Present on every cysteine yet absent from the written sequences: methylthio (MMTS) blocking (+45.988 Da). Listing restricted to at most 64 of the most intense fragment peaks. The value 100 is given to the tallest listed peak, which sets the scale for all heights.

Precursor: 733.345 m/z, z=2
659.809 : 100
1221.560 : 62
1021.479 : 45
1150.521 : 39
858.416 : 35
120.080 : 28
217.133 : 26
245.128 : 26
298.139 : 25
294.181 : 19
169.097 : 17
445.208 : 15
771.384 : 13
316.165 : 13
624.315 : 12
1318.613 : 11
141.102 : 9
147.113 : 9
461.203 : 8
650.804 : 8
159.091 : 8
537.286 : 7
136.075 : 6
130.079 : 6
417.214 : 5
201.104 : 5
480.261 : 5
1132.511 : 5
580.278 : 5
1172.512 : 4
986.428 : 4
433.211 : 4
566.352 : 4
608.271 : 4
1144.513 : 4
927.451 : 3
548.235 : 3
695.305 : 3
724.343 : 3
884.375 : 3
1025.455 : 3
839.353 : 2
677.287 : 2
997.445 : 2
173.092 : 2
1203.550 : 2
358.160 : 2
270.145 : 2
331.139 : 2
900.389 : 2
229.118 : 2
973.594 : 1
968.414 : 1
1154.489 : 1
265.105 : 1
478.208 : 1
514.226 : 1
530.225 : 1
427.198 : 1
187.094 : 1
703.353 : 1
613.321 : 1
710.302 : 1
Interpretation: FPSEYAFSGWFK - confident, 99%
Molecular formula: C74H92N14O18; Monoisotopic mass: 1464.6714 Da; Bond coverage: 9 of 11; Protein: Uncharacterized protein (POCTA_138.1.T0030431, A0A8S1RZB4); Location: 3089-3100; Measured neutral mass: 1464.675 Da; Order taken from the database: S3-E4, Y5-A6
Annotated peaks:
147.113 → y1
294.181 → y2
480.261 → y3
537.286 → y4
624.315 → y5
771.384 → y6
1221.560 → y10
1318.613 → y11
659.809 → y11++
245.128 → b2
461.203 → b4
695.305 → b6
986.428 → b9
1172.512 → b10
1203.550 → y10-H2O
650.804 → y11-H2O++
677.287 → b6-H2O
968.414 → b9-H2O
1154.489 → b10-H2O
217.133 → a2
433.211 → a4
1144.513 → a10
724.343 → p-H2O++
331.139 → internal SGW
478.208 → internal FSGW
548.235 → internal PSEYA
120.080 → immonium F
136.075 → immonium Y
159.091 → immonium W

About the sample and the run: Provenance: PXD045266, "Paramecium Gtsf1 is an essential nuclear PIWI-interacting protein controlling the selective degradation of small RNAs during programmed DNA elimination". The origin of the sample is Paramecium triaurelia. Experimental condition: strain: 51; material: whole cells; time: about 1.5 h before onset of autogamy; extract: anti-FLAG immunoprecipitation. The enzyme used for digestion was trypsin. Run on LTQ Orbitrap Elite.